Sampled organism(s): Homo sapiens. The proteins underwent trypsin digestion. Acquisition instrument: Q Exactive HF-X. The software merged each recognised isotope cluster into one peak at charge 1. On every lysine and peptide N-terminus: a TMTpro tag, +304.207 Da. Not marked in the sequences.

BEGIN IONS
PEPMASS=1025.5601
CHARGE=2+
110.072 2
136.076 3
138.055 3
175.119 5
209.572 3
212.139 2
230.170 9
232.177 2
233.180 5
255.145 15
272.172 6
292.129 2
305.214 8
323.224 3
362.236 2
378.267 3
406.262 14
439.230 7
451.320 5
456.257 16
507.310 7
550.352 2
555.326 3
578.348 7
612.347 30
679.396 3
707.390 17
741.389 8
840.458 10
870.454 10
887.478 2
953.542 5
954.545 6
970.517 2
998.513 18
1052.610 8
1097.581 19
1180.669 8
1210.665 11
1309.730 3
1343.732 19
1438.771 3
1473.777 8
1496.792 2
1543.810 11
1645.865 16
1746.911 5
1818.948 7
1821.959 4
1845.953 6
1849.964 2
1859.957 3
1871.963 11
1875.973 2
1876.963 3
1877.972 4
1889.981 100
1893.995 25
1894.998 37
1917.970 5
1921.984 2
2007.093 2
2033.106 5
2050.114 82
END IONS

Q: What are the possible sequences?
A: TTAEYQVLVEGVPSPR
Conf.: very strong

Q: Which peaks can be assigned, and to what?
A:
mz,ion
2050.114,p
612.347,y6
1343.732,y12
1097.581,b7
998.513,b6
707.390,b4
456.257,y4
255.145,y2-NH3
406.262,b1
1543.810,y14
1210.665,b8
870.454,b5
840.458,y8
741.389,y7
1052.610,y10
305.214,whole tag
1180.669,y11
439.230,y4-NH3
578.348,b3
507.310,b2
272.172,y2
175.119,y1
953.542,y9
136.076,imm Y
378.267,a1
555.326,y5
1438.771,b10
679.396,a4
1309.730,b9
550.352,a3
292.129,int YQ
970.517,a6